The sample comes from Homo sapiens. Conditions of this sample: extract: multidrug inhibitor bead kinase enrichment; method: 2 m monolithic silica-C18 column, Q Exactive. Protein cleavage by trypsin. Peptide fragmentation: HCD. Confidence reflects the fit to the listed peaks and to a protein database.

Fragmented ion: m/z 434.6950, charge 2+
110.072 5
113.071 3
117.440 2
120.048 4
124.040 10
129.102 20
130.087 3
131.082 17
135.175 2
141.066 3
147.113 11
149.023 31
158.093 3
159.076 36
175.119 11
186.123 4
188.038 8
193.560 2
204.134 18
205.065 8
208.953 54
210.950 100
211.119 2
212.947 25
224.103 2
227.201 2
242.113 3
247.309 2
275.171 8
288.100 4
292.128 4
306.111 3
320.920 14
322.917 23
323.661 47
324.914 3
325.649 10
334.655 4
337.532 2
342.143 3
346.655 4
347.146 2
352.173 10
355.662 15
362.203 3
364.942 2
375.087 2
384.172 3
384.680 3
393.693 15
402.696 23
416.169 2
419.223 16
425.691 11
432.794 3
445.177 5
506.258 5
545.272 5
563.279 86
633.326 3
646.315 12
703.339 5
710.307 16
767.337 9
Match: TGM(+15.99)GSGSAGK
Confidence in the match: 99%
Modifications: oxidation on M3
Formula: C32H57N11O15S
Precursor mass error: -0.2 ppm
Matched intensity: 52%
Backbone bonds with an ion: 9 of 9
Source protein: C2 domain-containing protein 5 (C2CD5, Q86YS7)
Taxon: Homo sapiens
Peak assignments: [(129.10, "y1-H2O"), (130.09, "y1-NH3"), (131.08, "a2"), (141.07, "b2-H2O"), (147.11, "y1"), (159.08, "b2"), (186.12, "y2-H2O"), (204.13, "y2"), (242.11, "b3-CH4SO"), (275.17, "y3"), (288.10, "b3-H2O"), (306.11, "b3"), (323.66, "y8-CH4SO 2+"), (346.66, "y8-H2O 2+"), (347.15, "y8-NH3 2+"), (352.17, "y9-CH4SO 2+"), (355.66, "y8 2+"), (362.20, "y4"), (384.17, "y9 2+"), (402.70, "precursor-CH4SO 2+"), (419.22, "y5"), (425.69, "precursor-H2O 2+"), (506.26, "y6"), (545.27, "y7-H2O"), (563.28, "y7"), (646.32, "y8-CH4SO"), (703.34, "y9-CH4SO"), (710.31, "y8"), (767.34, "y9")]